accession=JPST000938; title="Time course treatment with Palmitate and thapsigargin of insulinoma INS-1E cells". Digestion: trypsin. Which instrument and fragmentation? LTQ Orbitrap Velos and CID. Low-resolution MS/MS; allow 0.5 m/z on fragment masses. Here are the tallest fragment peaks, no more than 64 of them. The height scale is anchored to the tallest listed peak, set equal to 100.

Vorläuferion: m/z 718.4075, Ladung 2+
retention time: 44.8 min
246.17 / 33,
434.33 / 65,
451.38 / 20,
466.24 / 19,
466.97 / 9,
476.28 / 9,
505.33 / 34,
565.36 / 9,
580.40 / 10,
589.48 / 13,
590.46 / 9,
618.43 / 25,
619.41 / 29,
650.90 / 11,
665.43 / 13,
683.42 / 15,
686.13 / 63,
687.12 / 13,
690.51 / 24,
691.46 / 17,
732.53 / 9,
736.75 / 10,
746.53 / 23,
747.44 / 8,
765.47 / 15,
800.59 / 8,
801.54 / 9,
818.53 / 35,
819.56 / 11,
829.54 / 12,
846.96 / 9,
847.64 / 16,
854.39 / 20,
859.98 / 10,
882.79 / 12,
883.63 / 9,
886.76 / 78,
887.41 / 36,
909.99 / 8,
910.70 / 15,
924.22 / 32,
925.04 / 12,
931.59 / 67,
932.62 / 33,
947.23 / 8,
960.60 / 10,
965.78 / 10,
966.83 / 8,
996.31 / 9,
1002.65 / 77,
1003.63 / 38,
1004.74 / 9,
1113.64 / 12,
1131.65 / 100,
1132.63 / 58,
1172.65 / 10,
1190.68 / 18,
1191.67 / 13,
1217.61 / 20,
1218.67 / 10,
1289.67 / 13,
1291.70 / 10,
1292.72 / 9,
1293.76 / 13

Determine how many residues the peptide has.
Residues: 10.

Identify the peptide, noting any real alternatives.
1. [iTRAQ8plex]-EALQTLTEAR	0.99

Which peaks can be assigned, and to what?
246.17 is y2; 476.28 is y4; 589.48 is y5; 690.51 is y6; 818.53 is y7; 931.59 is y8; 466.24 is y8++; 1002.65 is y9; 434.33 is b1; 505.33 is b2; 618.43 is b3; 746.53 is b4; 847.64 is b5; 960.60 is b6; 1190.68 is b8; 829.54 is b5-H2O; 1172.65 is b8-H2O; 747.44 is b4 isotope; 819.56 is y7 isotope; 932.62 is y8 isotope; 1003.63 is y9 isotope; 1191.67 is b8 isotope

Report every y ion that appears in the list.
y2, y4, y5, y6, y7, y8 and y9.

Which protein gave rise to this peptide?
Radical S-adenosyl methionine domain-containing protein (Rsad1, A0A8I6AFK0, Rattus norvegicus), residues 176 to 185.